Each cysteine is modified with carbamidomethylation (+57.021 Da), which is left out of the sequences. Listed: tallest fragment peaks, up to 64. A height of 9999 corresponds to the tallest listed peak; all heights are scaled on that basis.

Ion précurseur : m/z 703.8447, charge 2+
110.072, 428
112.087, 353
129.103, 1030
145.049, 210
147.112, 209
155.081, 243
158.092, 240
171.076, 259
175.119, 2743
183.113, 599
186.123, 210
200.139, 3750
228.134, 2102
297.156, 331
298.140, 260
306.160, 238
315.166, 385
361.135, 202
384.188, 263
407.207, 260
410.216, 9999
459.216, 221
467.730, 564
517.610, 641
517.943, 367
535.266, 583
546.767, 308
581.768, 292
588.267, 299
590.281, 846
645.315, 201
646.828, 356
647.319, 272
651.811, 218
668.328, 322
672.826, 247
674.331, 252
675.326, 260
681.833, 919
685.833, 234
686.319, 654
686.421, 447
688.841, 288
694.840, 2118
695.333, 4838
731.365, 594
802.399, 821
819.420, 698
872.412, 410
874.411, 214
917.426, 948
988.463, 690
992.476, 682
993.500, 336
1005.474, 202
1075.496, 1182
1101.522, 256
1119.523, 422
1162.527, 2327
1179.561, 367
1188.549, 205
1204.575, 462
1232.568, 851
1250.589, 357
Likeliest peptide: NLSSADAGRQTMR
Confidence in the match: 99%
Next best: n/a
Modified residues: none; Calculated mass: 1405.6732 Da; Matched intensity: 78%; Bond coverage: 9 of 12; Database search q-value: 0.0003; Protein match: Plakophilin-1 (PKP1, Q13835); Protein positions: 433-445; Organism: Homo sapiens; Measured neutral mass: 1405.675 Da; Residues whose order the peaks leave open: S4-A5, A7-R9
Peak labels:
Imm-R-NH3: 112.09
y1-NH3: 158.09
y1: 175.12
a2: 200.14
b2: 228.13
b3-H2O: 297.16
b3-NH3: 298.14
y2: 306.16
b3: 315.17
internal SSAD: 361.14
b4-H2O: 384.19
y3: 407.21
y7²⁺: 410.22
y8-NH3²⁺: 459.22
y8²⁺: 467.73
y4: 535.27
y10²⁺: 546.77
y11-NH3²⁺: 581.77
b6: 588.27
y11²⁺: 590.28
y12²⁺: 646.83
prec-H2O²⁺: 694.84
prec-NH3²⁺: 695.33
y6-NH3: 731.37
y7-NH3: 802.40
y7: 819.42
y8-NH3: 917.43
y9-NH3: 988.46
y10-NH3: 1075.50
b11: 1101.52
y11-NH3: 1162.53
y11: 1179.56
a12: 1204.58
b12: 1232.57

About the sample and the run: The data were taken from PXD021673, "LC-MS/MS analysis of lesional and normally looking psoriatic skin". Sampled organism(s): Homo sapiens. Sample conditions: material: healthy skin; clinical group: healthy volunteer. The protein sample was treated with trypsin for digestion. Instrument = Q Exactive; fragmentation = HCD.